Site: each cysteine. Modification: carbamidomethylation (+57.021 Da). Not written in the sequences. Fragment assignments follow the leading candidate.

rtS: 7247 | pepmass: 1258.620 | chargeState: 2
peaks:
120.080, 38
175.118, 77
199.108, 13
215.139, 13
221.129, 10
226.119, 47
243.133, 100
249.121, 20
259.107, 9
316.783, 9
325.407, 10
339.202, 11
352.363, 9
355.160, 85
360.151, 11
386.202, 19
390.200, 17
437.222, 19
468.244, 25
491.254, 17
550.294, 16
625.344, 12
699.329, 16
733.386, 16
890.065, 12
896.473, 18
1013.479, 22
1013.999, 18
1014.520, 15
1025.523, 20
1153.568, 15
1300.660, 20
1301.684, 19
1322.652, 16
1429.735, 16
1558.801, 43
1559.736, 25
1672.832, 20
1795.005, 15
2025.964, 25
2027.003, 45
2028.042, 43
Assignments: 120.08 -> immonium F, 175.12 -> y1, 199.11 -> int(TP), 215.14 -> a2, 221.13 -> int(FT-CO), 243.13 -> b2, 249.12 -> int(FT), 355.16 -> int(PEQ), 390.20 -> b3, 437.22 -> y3, 468.24 -> int(PEQI), 491.25 -> b4, 550.29 -> y4, 699.33 -> b6-H2O, 896.47 -> y7, 1025.52 -> y8, 1300.66 -> y10, 1429.74 -> y11, 2025.96 -> y16
Top hit: IEFTPEQIEEFKEAFQLFDR (high)
Formula: C117H170N26O36
Monoisotopic mass: 2515.2271 Da
Share of listed intensity explained: 55%
Bond coverage: 10 of 19
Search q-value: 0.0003
Protein match: Myosin light chain 3 (Myl3, P16409)
Order taken from the database: I1-E2, P5-E9, F11-K12, A14-Q16, F18-D19

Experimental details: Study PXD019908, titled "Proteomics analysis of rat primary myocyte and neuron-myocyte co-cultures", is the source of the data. Sample organism: Rattus norvegicus. The study asks how sympathetic neurons affect cardiomyocyte network dynamics and conduction, using neonatal rat cardiomyocyte monocultures and sympathetic stellate neuron–cardiomyocyte co-cultures. Label-free proteomics compared co-cultures with myocyte monocultures. Only the co-culture runs are in this set. The sample: material: neonatal cardiomyocyte and sympathetic neuron co-culture cells; treatment: co-culture with sympathetic stellate neurons. The protease used was trypsin. Acquisition instrument: Q Exactive.